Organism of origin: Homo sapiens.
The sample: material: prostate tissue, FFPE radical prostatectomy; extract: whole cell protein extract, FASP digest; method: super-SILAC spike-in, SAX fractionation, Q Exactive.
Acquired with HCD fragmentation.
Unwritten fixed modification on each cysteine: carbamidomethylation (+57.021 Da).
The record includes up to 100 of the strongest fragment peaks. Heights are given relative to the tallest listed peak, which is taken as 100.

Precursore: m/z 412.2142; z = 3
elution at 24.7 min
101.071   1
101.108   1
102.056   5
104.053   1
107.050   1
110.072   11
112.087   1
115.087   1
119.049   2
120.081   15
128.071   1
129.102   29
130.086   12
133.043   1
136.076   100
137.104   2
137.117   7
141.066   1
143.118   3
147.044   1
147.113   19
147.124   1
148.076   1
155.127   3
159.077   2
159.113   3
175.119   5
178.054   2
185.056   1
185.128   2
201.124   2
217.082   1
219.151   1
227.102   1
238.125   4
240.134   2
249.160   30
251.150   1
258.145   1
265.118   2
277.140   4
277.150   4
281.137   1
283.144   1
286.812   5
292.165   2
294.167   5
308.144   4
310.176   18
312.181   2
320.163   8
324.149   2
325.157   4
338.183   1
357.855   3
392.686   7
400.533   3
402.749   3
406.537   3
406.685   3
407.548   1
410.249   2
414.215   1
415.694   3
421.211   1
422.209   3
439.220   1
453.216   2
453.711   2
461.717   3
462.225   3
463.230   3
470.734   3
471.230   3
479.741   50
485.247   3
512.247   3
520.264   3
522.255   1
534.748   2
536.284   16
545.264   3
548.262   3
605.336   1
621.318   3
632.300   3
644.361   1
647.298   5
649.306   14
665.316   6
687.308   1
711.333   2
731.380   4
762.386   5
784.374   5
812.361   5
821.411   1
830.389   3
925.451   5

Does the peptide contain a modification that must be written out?
No reportable modification.

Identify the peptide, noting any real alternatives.
YLHRPEEYK
Probability correct: 99%

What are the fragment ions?
147.113 y1, 310.176 y2, 439.220 y3, 665.316 y5, 821.411 y6, 479.741 y7^2, 320.163 y7^3, 536.284 y8^2, 357.855 y8^3, 414.215 b3, 925.451 b7, 463.230 b7^2, 129.102 y1-H2O, 130.086 y1-NH3, 292.165 y2-H2O, 421.211 y3-H2O, 647.298 y5-H2O, 470.734 y7-H2O^2, 471.230 y7-NH3^2, 249.160 a2, 406.537 parent-NH3^3, 227.102 internal-PE, 251.150 internal-LH, 294.167 internal-HR, 512.247 internal-RPEE, 520.264 internal-HRPE, 101.108 imm(K), 102.056 imm(E), 110.072 imm(H), 112.087 imm(R-NH3), 136.076 imm(Y)